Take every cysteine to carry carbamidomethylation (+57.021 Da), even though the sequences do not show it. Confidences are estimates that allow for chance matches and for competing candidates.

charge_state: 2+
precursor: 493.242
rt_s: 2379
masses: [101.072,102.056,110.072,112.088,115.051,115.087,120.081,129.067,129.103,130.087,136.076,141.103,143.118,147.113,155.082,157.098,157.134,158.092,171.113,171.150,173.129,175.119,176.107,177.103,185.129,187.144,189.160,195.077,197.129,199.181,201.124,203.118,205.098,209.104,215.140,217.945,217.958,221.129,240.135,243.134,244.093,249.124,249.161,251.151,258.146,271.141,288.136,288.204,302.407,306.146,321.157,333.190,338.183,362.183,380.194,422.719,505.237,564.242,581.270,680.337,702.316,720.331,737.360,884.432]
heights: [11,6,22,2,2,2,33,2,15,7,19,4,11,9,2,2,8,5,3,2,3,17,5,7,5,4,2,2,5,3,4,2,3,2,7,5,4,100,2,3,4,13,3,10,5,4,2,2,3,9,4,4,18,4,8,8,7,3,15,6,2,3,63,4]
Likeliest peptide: TFGVNEYR, probability 99%
PTMs: none
Monoisotopic mass: 984.4665 Da
Intensity explained: 64%
From protein: Transcription initiation factor TFIID subunit 2 (TAF2, Q6P1X5)
Location: 385-392
Protein's organism: Homo sapiens
Neutral mass: 984.469 Da
Stretches of unproven order: N5-E6
Fragment annotation:
* 102.056 = imm E
* 112.088 = imm R-NH3
* 120.081 = imm F
* 129.103 = internal GV-CO
* 136.076 = imm Y
* 157.098 = internal GV
* 158.092 = y1-NH3
* 175.119 = y1
* 177.103 = internal FG-CO
* 205.098 = internal FG
* 221.129 = a2
* 244.093 = internal NE
* 249.124 = b2
* 271.141 = internal GVN
* 288.136 = b3-H2O
* 306.146 = b3
* 321.157 = y2-NH3
* 338.183 = y2
* 564.242 = y4-NH3
* 581.270 = y4
* 680.337 = y5
* 720.331 = y6-NH3
* 737.360 = y6
* 884.432 = y7

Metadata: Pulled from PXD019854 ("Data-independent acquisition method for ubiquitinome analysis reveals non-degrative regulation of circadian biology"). The biological source of the sample is Homo sapiens. Sample details: strain: U2OS; material: cells; treatment: MG132 (proteasome inhibitor); dose: 10 µM; time: 4 h; medium: DMEM with 10% fetal bovine serum; extract: diGly (K-ε-GG) antibody enrichment; fraction: pool P2. The protein sample was treated with trypsin for digestion. MS2 spectra: HCD, acquired on Q Exactive.